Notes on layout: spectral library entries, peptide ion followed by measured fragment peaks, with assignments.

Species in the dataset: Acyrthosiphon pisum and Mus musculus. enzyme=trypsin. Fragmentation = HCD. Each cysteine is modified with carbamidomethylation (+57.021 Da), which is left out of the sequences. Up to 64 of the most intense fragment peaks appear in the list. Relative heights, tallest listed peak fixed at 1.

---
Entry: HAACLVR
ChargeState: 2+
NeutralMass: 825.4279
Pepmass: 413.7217
peaks:
- mass_to_charge: 110.071
  int: 1.000
  ann: "immonium H"
- mass_to_charge: 689.376
  int: 0.560
  ann: "y(6)"
- mass_to_charge: 618.339
  int: 0.349
  ann: "y(5)"
- mass_to_charge: 175.119
  int: 0.257
  ann: "y(1)"
- mass_to_charge: 181.108
  int: 0.201
  ann: "a(2)"
- mass_to_charge: 209.103
  int: 0.195
  ann: "b(2)"
- mass_to_charge: 178.053
  int: 0.144
- mass_to_charge: 128.134
  int: 0.113
- mass_to_charge: 129.131
  int: 0.112
- mass_to_charge: 210.025
  int: 0.095
- mass_to_charge: 396.202
  int: 0.093
- mass_to_charge: 133.043
  int: 0.093
  ann: "immonium C(cam)"
- mass_to_charge: 127.125
  int: 0.082
- mass_to_charge: 303.112
  int: 0.073
  ann: "int(AAC)"
- mass_to_charge: 129.102
  int: 0.072
- mass_to_charge: 160.043
  int: 0.071
- mass_to_charge: 547.302
  int: 0.069
  ann: "y(4)"
- mass_to_charge: 115.021
  int: 0.065
- mass_to_charge: 158.092
  int: 0.061
  ann: "y(1)-NH3"
- mass_to_charge: 126.128
  int: 0.054
- mass_to_charge: 115.086
  int: 0.043
- mass_to_charge: 564.256
  int: 0.043
- mass_to_charge: 112.087
  int: 0.043
  ann: "immonium R-NH3"
- mass_to_charge: 136.087
  int: 0.040
- mass_to_charge: 154.086
  int: 0.040
- mass_to_charge: 136.076
  int: 0.038
- mass_to_charge: 134.148
  int: 0.038
- mass_to_charge: 345.159
  int: 0.038
  ann: "int(ACL)"
- mass_to_charge: 272.172
  int: 0.037
- mass_to_charge: 232.075
  int: 0.036
  ann: "int(AC)"
- mass_to_charge: 416.197
  int: 0.034
  ann: "int(AACL)"
- mass_to_charge: 164.082
  int: 0.034
- mass_to_charge: 116.071
  int: 0.034
- mass_to_charge: 695.297
  int: 0.032
- mass_to_charge: 378.231
  int: 0.032
- mass_to_charge: 440.171
  int: 0.030
  ann: "b(4)"
- mass_to_charge: 176.020
  int: 0.030
- mass_to_charge: 116.017
  int: 0.029
- mass_to_charge: 305.215
  int: 0.029
- mass_to_charge: 187.043
  int: 0.028
- mass_to_charge: 262.130
  int: 0.027
  ann: "b(3)-H2O"
- mass_to_charge: 451.321
  int: 0.027
- mass_to_charge: 274.188
  int: 0.027
  ann: "y(2)"
- mass_to_charge: 187.090
  int: 0.026
- mass_to_charge: 130.086
  int: 0.025
- mass_to_charge: 212.021
  int: 0.024
- mass_to_charge: 189.087
  int: 0.024
- mass_to_charge: 183.076
  int: 0.024
- mass_to_charge: 294.084
  int: 0.023
- mass_to_charge: 134.993
  int: 0.023
- mass_to_charge: 254.150
  int: 0.023
- mass_to_charge: 370.246
  int: 0.022
  ann: "y(3)-NH3"
- mass_to_charge: 553.254
  int: 0.022
  ann: "b(5)"
- mass_to_charge: 171.077
  int: 0.021
- mass_to_charge: 257.161
  int: 0.020
  ann: "y(2)-NH3"
- mass_to_charge: 325.187
  int: 0.020
- mass_to_charge: 670.385
  int: 0.019
- mass_to_charge: 138.066
  int: 0.019
- mass_to_charge: 172.097
  int: 0.019
- mass_to_charge: 197.129
  int: 0.019
- mass_to_charge: 126.055
  int: 0.019
- mass_to_charge: 280.141
  int: 0.018
  ann: "b(3)"
- mass_to_charge: 120.081
  int: 0.018
- mass_to_charge: 530.277
  int: 0.018
  ann: "y(4)-NH3"
Confidence in the match: very high

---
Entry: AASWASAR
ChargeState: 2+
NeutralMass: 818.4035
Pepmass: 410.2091
peaks:
- mass_to_charge: 404.225
  int: 1.000
  ann: "y(4)"
- mass_to_charge: 677.336
  int: 0.629
  ann: "y(6)"
- mass_to_charge: 115.087
  int: 0.536
  ann: "a(2)"
- mass_to_charge: 175.119
  int: 0.427
  ann: "y(1)"
- mass_to_charge: 590.304
  int: 0.407
  ann: "y(5)"
- mass_to_charge: 143.081
  int: 0.343
  ann: "b(2)"
- mass_to_charge: 159.092
  int: 0.318
  ann: "immonium W"
- mass_to_charge: 110.071
  int: 0.281
- mass_to_charge: 246.124
  int: 0.268
  ann: "int(SW-CO)"
- mass_to_charge: 333.188
  int: 0.229
  ann: "y(3)"
- mass_to_charge: 157.133
  int: 0.161
- mass_to_charge: 129.138
  int: 0.149
- mass_to_charge: 127.125
  int: 0.148
- mass_to_charge: 274.118
  int: 0.146
  ann: "int(SW)"
- mass_to_charge: 130.135
  int: 0.145
- mass_to_charge: 126.128
  int: 0.140
- mass_to_charge: 210.025
  int: 0.137
- mass_to_charge: 178.053
  int: 0.135
- mass_to_charge: 129.132
  int: 0.132
- mass_to_charge: 129.102
  int: 0.129
- mass_to_charge: 287.143
  int: 0.126
  ann: "y(5)-NH3++"
- mass_to_charge: 128.134
  int: 0.119
- mass_to_charge: 130.065
  int: 0.116
- mass_to_charge: 158.092
  int: 0.116
  ann: "y(1)-NH3"
- mass_to_charge: 187.087
  int: 0.112
- mass_to_charge: 132.081
  int: 0.104
- mass_to_charge: 183.014
  int: 0.104
- mass_to_charge: 748.373
  int: 0.099
  ann: "y(7)"
- mass_to_charge: 316.162
  int: 0.094
  ann: "y(3)-NH3"
- mass_to_charge: 115.050
  int: 0.091
- mass_to_charge: 229.129
  int: 0.080
  ann: "y(2)-NH3"
- mass_to_charge: 387.199
  int: 0.079
  ann: "y(4)-NH3"
- mass_to_charge: 665.454
  int: 0.078
- mass_to_charge: 134.148
  int: 0.078
- mass_to_charge: 687.319
  int: 0.075
- mass_to_charge: 659.326
  int: 0.071
  ann: "y(6)-H2O"
- mass_to_charge: 120.081
  int: 0.071
- mass_to_charge: 392.247
  int: 0.067
- mass_to_charge: 305.214
  int: 0.066
- mass_to_charge: 170.060
  int: 0.065
- mass_to_charge: 212.103
  int: 0.062
  ann: "b(3)-H2O"
- mass_to_charge: 159.076
  int: 0.059
  ann: "int(AS)"
- mass_to_charge: 115.021
  int: 0.058
- mass_to_charge: 171.149
  int: 0.058
- mass_to_charge: 664.455
  int: 0.056
- mass_to_charge: 131.081
  int: 0.054
  ann: "int(AS-CO)"
- mass_to_charge: 134.993
  int: 0.053
- mass_to_charge: 140.107
  int: 0.053
- mass_to_charge: 167.020
  int: 0.053
- mass_to_charge: 345.156
  int: 0.052
  ann: "int(ASW)"
- mass_to_charge: 160.042
  int: 0.052
- mass_to_charge: 662.451
  int: 0.050
- mass_to_charge: 112.087
  int: 0.048
  ann: "immonium R-NH3"
- mass_to_charge: 116.071
  int: 0.048
- mass_to_charge: 211.087
  int: 0.048
- mass_to_charge: 388.287
  int: 0.046
- mass_to_charge: 136.076
  int: 0.045
- mass_to_charge: 573.277
  int: 0.044
  ann: "y(5)-NH3"
- mass_to_charge: 230.114
  int: 0.042
  ann: "b(3)"
- mass_to_charge: 312.178
  int: 0.042
- mass_to_charge: 507.308
  int: 0.042
- mass_to_charge: 185.092
  int: 0.041
- mass_to_charge: 386.214
  int: 0.041
  ann: "y(4)-H2O"
- mass_to_charge: 246.156
  int: 0.040
  ann: "y(2)"
Confidence in the match: very high

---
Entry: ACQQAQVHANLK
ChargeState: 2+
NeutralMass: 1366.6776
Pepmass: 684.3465
peaks:
- mass_to_charge: 178.053
  int: 1.000
- mass_to_charge: 582.336
  int: 0.613
  ann: "y(5)"
- mass_to_charge: 232.075
  int: 0.528
  ann: "b(2)"
- mass_to_charge: 880.499
  int: 0.468
  ann: "y(8)"
- mass_to_charge: 110.071
  int: 0.423
  ann: "immonium H"
- mass_to_charge: 210.025
  int: 0.412
- mass_to_charge: 359.028
  int: 0.337
- mass_to_charge: 129.102
  int: 0.315
  ann: "y(1)-H2O"
- mass_to_charge: 445.277
  int: 0.314
  ann: "y(4)"
- mass_to_charge: 215.048
  int: 0.298
- mass_to_charge: 681.404
  int: 0.260
  ann: "y(6)"
- mass_to_charge: 204.080
  int: 0.259
  ann: "a(2)"
- mass_to_charge: 160.043
  int: 0.247
- mass_to_charge: 1119.590
  int: 0.243
  ann: "y(10)-NH3"
- mass_to_charge: 436.230
  int: 0.211
  ann: "int(AQVH)"
- mass_to_charge: 128.134
  int: 0.209
- mass_to_charge: 991.533
  int: 0.207
  ann: "y(9)-NH3"
- mass_to_charge: 374.240
  int: 0.195
  ann: "y(3)"
- mass_to_charge: 129.131
  int: 0.190
- mass_to_charge: 147.113
  int: 0.188
  ann: "y(1)"
- mass_to_charge: 1008.558
  int: 0.185
  ann: "y(9)"
- mass_to_charge: 666.361
  int: 0.184
- mass_to_charge: 115.087
  int: 0.182
- mass_to_charge: 809.462
  int: 0.182
  ann: "y(7)"
- mass_to_charge: 471.074
  int: 0.178
- mass_to_charge: 289.096
  int: 0.167
- mass_to_charge: 278.051
  int: 0.167
- mass_to_charge: 355.070
  int: 0.158
- mass_to_charge: 240.098
  int: 0.152
- mass_to_charge: 133.043
  int: 0.147
  ann: "immonium C(cam)"
- mass_to_charge: 257.124
  int: 0.142
- mass_to_charge: 867.383
  int: 0.140
- mass_to_charge: 895.893
  int: 0.133
- mass_to_charge: 175.119
  int: 0.123
- mass_to_charge: 792.436
  int: 0.120
  ann: "y(7)-NH3"
- mass_to_charge: 130.086
  int: 0.120
  ann: "y(1)-NH3"
- mass_to_charge: 360.134
  int: 0.118
  ann: "b(3)"
- mass_to_charge: 429.089
  int: 0.117
- mass_to_charge: 260.197
  int: 0.115
  ann: "y(2)"
- mass_to_charge: 146.092
  int: 0.114
- mass_to_charge: 115.021
  int: 0.114
- mass_to_charge: 311.135
  int: 0.113
- mass_to_charge: 621.311
  int: 0.112
- mass_to_charge: 1136.619
  int: 0.112
  ann: "y(10)"
- mass_to_charge: 328.161
  int: 0.107
  ann: "int(QQA)"
- mass_to_charge: 129.066
  int: 0.107
- mass_to_charge: 939.409
  int: 0.102
- mass_to_charge: 341.017
  int: 0.101
- mass_to_charge: 225.043
  int: 0.099
- mass_to_charge: 323.146
  int: 0.099
  ann: "int(HAN)"
- mass_to_charge: 860.402
  int: 0.097
- mass_to_charge: 488.192
  int: 0.094
  ann: "b(4)"
- mass_to_charge: 734.394
  int: 0.094
- mass_to_charge: 178.064
  int: 0.093
- mass_to_charge: 559.230
  int: 0.091
  ann: "b(5)"
- mass_to_charge: 507.267
  int: 0.088
- mass_to_charge: 221.084
  int: 0.088
- mass_to_charge: 134.148
  int: 0.085
- mass_to_charge: 520.248
  int: 0.084
- mass_to_charge: 269.124
  int: 0.082
- mass_to_charge: 838.871
  int: 0.082
- mass_to_charge: 200.103
  int: 0.080
- mass_to_charge: 559.807
  int: 0.079
- mass_to_charge: 675.320
  int: 0.079
Confidence in the match: very high